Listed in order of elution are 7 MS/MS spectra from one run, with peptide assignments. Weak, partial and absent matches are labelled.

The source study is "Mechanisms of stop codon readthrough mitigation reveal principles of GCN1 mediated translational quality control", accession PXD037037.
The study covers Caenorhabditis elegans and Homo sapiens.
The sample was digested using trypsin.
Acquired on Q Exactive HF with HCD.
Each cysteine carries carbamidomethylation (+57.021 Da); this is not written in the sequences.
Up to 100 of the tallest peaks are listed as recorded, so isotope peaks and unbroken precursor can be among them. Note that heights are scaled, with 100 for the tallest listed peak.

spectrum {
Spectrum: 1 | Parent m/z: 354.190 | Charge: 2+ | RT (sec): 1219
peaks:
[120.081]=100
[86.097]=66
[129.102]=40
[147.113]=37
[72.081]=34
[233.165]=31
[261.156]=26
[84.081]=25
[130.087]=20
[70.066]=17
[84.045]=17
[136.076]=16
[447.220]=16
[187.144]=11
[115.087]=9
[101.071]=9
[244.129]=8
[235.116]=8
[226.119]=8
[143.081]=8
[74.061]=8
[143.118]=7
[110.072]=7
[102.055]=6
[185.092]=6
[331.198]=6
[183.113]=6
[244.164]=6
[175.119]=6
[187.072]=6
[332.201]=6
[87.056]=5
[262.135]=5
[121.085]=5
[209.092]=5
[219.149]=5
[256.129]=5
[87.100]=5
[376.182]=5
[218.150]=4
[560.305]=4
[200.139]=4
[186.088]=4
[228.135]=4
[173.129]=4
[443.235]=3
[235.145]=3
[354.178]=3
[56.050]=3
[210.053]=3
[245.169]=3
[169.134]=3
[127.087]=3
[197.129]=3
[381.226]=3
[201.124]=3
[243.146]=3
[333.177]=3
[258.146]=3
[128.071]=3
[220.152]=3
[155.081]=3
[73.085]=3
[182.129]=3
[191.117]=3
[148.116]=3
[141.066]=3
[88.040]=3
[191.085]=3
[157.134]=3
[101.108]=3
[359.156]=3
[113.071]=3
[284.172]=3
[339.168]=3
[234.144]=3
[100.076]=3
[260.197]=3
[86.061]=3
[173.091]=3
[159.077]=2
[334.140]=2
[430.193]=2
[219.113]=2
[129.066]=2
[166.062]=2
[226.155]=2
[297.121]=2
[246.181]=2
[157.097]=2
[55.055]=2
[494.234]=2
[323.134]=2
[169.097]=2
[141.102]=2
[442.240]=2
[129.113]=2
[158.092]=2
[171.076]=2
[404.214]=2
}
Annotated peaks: immonium E-H2O 84.045 | immonium K-NH3 84.081 | immonium L/I 86.097 | immonium L/I M+1 87.100 | immonium K 101.108 | immonium E 102.055 | immonium F 120.081 | immonium F M+1 121.085 | y1-H2O 129.102 | y1-NH3 130.087 | y1 147.113 | y1 M+1 148.116 | int(GE-CO) 159.077 | int(GE) 187.072 | a2 233.165 | b2-H2O 243.146 | y3-NH3 244.129 | b2 261.156 | y5-NH3 430.193 | b4 447.220 | y6 560.305
Interpretation: FIGEGGK
Estimated probability: 0.60
Not ruled out: none in contention

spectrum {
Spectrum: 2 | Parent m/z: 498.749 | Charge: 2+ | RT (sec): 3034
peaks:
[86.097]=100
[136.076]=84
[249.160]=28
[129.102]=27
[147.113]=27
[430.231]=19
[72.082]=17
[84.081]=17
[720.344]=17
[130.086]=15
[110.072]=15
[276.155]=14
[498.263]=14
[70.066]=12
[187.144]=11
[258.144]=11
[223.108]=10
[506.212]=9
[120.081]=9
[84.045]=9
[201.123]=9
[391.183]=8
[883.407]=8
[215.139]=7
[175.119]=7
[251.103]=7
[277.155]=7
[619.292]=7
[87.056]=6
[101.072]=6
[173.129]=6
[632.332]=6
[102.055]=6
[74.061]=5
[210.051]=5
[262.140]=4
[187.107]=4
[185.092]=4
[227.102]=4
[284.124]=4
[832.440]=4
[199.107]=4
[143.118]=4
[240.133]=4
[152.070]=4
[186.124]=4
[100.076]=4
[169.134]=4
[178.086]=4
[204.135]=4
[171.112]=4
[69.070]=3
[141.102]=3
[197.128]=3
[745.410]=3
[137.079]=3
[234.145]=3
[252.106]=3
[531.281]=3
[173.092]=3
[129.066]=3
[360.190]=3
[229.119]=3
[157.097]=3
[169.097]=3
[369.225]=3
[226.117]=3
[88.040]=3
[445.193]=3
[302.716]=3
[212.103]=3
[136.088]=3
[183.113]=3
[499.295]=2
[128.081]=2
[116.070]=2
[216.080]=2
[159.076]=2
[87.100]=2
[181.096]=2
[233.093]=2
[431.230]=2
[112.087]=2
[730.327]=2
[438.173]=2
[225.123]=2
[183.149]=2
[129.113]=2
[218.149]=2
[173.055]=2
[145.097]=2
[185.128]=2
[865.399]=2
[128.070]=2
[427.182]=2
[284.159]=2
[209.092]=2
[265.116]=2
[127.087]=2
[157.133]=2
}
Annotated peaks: immonium T 74.061 | immonium E-H2O 84.045 | immonium K-NH3 84.081 | immonium L/I 86.097 | immonium L/I M+1 87.100 | immonium D 88.040 | immonium E 102.055 | y1-H2O 129.102 | y1-NH3 130.086 | immonium Y 136.076 | immonium Y M+1 137.079 | y1 147.113 | int(TL-CO) 187.144 | int(TL-H2O) 197.128 | int(LD-CO) 201.123 | int(TL) 215.139 | int(LD) 229.119 | a2 249.160 | y2-H2O 258.144 | int(YT) 265.116 | y2 276.155 | b2 277.155 | b3-H2O 360.190 | y3 391.183 | int(TLDD) 445.193 | y4 506.212 | y5 619.292 | y6 720.344 | y7-H2O 865.399 | y7 883.407
Interpretation: IYTLDDEK
Estimated probability: 0.98
Not ruled out: none in contention
Calculated mass: 995.4811 Da | Bonds covered: 7 of 7 | Protein: Eukaryotic translation initiation factor 3 subunit C (eif-3.C, O02328)

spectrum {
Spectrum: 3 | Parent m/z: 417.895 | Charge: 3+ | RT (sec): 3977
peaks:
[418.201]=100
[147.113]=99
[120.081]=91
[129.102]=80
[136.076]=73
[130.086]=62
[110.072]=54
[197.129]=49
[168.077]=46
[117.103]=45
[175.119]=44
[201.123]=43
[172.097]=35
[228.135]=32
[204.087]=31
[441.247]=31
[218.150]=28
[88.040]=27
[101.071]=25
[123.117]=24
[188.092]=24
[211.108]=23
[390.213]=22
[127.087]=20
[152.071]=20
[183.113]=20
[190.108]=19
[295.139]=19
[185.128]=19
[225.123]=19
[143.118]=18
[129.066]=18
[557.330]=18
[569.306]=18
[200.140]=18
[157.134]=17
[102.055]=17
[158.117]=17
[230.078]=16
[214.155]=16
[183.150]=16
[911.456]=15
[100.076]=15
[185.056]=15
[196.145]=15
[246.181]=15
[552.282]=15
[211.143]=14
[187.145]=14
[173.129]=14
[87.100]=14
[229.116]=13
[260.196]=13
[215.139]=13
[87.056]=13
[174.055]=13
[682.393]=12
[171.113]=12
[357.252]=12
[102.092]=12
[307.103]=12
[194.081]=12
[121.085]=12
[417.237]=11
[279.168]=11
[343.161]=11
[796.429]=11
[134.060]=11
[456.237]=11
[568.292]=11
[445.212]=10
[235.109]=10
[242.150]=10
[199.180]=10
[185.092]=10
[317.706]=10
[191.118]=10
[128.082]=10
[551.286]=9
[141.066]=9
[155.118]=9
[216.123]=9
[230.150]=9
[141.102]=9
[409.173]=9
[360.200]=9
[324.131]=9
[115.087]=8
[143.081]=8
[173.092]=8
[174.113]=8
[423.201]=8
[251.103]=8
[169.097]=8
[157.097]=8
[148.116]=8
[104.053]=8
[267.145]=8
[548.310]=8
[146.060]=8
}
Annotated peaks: immonium D 88.040 | immonium Q 101.071 | immonium E 102.055 | immonium M 104.053 | immonium F 120.081 | immonium F M+1 121.085 | y1-H2O 129.102 | y1-NH3 130.086 | y1 147.113 | y1 M+1 148.116 | a2 200.140 | b2-NH3 211.108 | b2 228.135 | y2 260.196 | b3 343.161 | y9-NH3^2+ 568.292 | y6 796.429
Interpretation: VQDILFEM[Oxidation]LK
Estimated probability: 0.55
Not ruled out: none in contention

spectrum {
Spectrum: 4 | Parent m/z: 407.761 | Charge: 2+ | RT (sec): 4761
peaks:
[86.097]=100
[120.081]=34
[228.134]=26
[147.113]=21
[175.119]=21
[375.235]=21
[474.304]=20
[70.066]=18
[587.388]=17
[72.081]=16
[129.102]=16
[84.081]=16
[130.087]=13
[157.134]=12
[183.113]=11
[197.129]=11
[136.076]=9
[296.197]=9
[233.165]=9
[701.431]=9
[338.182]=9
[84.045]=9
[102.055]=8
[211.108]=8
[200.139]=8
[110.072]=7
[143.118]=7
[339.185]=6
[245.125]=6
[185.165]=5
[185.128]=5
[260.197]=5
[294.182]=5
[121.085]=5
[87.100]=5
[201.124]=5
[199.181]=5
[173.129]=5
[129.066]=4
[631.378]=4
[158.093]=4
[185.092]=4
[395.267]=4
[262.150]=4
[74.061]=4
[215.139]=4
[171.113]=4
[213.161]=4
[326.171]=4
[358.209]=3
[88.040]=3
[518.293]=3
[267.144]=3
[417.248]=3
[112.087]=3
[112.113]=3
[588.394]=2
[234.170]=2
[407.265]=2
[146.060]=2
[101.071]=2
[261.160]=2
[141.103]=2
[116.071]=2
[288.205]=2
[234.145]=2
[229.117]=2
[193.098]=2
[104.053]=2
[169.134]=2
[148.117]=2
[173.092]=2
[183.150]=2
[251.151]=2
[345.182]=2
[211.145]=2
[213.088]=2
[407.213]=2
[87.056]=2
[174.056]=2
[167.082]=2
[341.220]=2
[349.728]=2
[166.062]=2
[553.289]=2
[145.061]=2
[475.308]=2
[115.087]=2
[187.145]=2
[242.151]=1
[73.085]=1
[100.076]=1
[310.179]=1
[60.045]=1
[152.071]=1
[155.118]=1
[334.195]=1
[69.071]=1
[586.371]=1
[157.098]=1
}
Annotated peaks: immonium S 60.045 | immonium V 72.081 | immonium V M+1 73.085 | immonium L/I 86.097 | immonium N 87.056 | immonium L/I M+1 87.100 | immonium R-NH3 112.087 | y1-NH3 158.093 | int(LS-CO) 173.129 | y1 175.119 | int(LS-H2O) 183.113 | int(IV-CO) 185.165 | a2 200.139 | int(LS) 201.124 | b2-NH3 211.108 | int(IV) 213.161 | b2 228.134 | y2-NH3 245.125 | y2 262.150 | b3 341.220 | y3-NH3 358.209 | y3 375.235 | y4 474.304 | y4 M+1 475.308 | y5 587.388 | y5 M+1 588.394 | y6 701.431
Interpretation: LNIVLSR
Estimated probability: 0.45
Not ruled out: INLVLSR - 0.45

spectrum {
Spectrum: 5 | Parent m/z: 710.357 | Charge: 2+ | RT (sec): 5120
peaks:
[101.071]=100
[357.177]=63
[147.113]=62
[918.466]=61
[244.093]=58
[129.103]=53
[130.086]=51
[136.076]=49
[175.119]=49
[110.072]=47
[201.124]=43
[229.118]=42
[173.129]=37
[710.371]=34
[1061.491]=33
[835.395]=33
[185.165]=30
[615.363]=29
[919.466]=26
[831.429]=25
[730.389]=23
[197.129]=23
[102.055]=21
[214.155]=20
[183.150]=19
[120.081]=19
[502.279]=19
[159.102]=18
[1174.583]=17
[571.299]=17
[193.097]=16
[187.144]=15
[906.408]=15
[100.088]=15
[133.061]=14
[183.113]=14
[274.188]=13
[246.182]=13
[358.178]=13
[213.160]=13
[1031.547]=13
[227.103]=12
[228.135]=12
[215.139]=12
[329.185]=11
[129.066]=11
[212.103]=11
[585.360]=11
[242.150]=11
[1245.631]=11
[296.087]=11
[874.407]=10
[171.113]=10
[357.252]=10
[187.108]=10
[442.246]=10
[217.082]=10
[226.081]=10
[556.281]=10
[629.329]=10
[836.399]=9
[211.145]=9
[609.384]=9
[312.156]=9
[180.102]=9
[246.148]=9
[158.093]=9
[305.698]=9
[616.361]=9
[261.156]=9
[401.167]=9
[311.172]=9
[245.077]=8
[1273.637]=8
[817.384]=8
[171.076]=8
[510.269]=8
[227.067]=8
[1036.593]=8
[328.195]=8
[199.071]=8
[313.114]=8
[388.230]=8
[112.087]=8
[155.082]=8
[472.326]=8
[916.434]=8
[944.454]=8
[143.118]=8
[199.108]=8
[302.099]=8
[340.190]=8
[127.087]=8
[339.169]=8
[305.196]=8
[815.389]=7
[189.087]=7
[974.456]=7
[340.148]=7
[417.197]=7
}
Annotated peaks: nothing assigned
Interpretation: unassigned

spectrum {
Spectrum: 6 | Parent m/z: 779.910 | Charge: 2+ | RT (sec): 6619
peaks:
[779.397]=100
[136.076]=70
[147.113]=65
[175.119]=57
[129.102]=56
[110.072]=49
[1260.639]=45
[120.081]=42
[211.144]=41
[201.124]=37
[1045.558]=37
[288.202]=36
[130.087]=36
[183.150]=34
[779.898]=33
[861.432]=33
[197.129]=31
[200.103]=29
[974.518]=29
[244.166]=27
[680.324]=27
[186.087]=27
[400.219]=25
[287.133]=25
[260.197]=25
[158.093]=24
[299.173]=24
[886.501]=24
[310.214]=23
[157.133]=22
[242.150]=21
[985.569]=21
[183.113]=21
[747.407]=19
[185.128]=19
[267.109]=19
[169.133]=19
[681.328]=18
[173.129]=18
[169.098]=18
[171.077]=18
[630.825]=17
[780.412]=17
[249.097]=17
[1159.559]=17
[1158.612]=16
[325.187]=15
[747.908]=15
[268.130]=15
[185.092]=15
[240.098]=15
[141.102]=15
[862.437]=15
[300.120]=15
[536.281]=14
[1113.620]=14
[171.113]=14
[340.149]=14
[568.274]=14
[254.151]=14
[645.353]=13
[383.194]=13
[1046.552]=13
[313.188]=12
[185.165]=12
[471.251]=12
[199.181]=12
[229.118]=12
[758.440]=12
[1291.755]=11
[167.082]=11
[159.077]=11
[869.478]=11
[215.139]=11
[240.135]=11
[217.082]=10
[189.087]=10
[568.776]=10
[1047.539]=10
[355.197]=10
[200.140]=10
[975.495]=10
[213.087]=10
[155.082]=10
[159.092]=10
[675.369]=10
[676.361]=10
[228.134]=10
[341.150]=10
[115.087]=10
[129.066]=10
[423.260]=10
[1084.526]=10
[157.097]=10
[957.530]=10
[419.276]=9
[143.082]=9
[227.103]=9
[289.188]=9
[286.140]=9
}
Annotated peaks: y1-NH3 158.093 | b2-H2O 171.077 | y1 175.119 | b2 189.087 | y2 288.202 | b3-H2O 300.120 | y5 645.353 | y6 758.440 | y7-NH3 869.478 | y7 886.501 | y8 985.569 | y9 1113.620
Interpretation: TSEQQVQIELDLR
Estimated probability: 0.90
Not ruled out: none in contention
Calculated mass: 1557.7999 Da | Bonds covered: 8 of 12 | Protein: Vacuolar protein sorting-associated protein 13 (vps-13a, Q94010)
Further peaks fit a co-eluting peptide: LSAQLALGENSDVIK, 2+, precursor 779.43. Ions: y1 147.113 | b2 201.124 | y2 260.197 | b4 400.219 | y6 675.369 | y8 861.432 | y9 974.518 | y10 1045.558

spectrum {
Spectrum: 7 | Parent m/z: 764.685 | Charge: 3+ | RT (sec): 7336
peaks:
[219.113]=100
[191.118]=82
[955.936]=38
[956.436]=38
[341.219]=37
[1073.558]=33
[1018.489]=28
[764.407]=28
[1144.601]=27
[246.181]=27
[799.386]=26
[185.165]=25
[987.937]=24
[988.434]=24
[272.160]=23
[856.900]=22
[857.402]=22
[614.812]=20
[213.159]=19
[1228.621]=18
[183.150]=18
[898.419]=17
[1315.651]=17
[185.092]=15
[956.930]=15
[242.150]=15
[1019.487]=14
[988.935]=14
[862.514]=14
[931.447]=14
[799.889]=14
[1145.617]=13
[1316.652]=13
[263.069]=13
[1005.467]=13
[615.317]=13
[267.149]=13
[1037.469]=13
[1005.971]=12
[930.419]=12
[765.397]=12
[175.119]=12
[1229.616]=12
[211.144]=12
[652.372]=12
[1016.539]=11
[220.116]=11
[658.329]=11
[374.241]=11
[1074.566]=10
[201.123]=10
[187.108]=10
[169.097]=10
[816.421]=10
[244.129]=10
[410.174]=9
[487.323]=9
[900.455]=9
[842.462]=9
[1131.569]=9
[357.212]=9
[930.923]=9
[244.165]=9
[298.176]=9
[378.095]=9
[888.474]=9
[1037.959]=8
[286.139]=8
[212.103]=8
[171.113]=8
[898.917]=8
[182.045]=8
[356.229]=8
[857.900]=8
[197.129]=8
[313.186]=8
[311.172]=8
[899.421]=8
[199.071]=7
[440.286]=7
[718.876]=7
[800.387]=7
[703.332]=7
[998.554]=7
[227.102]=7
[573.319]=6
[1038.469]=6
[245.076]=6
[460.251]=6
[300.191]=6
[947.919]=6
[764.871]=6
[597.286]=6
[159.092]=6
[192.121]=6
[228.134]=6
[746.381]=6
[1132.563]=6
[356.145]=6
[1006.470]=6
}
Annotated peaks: nothing assigned
Interpretation: no confident match
A peptide near this m/z would explain some peaks: IVSPLSDLNEEVGR, 2+, precursor 764.41. Ions: y1 175.119 | b2 213.159 | b3 300.191 | y4 460.251 | y6 703.332 | y7 816.421 | y8 931.447 | y10 1131.569 | y11 1228.621 | y12 1315.651